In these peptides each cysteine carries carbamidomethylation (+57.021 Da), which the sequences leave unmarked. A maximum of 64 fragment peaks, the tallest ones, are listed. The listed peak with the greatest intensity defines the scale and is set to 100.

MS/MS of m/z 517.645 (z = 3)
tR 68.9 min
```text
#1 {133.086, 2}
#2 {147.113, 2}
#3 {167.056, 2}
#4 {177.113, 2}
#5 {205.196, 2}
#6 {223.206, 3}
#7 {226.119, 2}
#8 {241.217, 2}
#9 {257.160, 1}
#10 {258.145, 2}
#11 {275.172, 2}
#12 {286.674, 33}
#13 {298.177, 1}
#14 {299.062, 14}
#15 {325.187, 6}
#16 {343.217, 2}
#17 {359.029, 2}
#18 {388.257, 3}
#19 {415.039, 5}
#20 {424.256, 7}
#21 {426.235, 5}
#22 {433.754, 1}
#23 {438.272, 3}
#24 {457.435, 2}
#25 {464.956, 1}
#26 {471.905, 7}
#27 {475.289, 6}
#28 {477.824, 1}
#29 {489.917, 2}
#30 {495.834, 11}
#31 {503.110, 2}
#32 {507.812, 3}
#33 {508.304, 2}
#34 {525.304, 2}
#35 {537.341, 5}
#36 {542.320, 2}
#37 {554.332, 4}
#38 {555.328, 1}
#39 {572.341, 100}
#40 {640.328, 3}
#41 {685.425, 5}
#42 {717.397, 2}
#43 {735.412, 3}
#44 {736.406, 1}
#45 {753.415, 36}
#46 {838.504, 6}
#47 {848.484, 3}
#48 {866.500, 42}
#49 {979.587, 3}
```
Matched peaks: y1 147.113 | y2 275.172 | y3 388.257 | y4 475.289 | y5 572.341 | y5^2+ 286.674 | y6 685.425 | y6^2+ 343.217 | b4 438.272 | b5 537.341 | b7 753.415 | b8 866.500 | b9 979.587 | y2-H2O 257.160 | y2-NH3 258.145 | y5-H2O 554.332 | b7-H2O 735.412 | b8-H2O 848.484 | a8 838.504 | PQ internal 226.119 | LPS internal 298.177 | PQV internal 325.187 | PQVV internal 424.256 | PSLQ internal 426.235 | PQVVT internal 525.304 | PQVVTD internal 640.328
Suggested sequence: IPQVVTDLLPSLQK 99%
Elemental formula: C71H123N17O21; Explained intensity: 80%; Backbone bonds with an ion: 9 of 13; Protein match: Volume-regulated anion channel subunit LRRC8B (LRRC8B, Q6P9F7); Residues: 552-565; Taxon: Homo sapiens; Measured neutral mass: 1549.913 Da

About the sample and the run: The sample was obtained from Homo sapiens. The proteins underwent trypsin digestion. The method of fragmentation was HCD.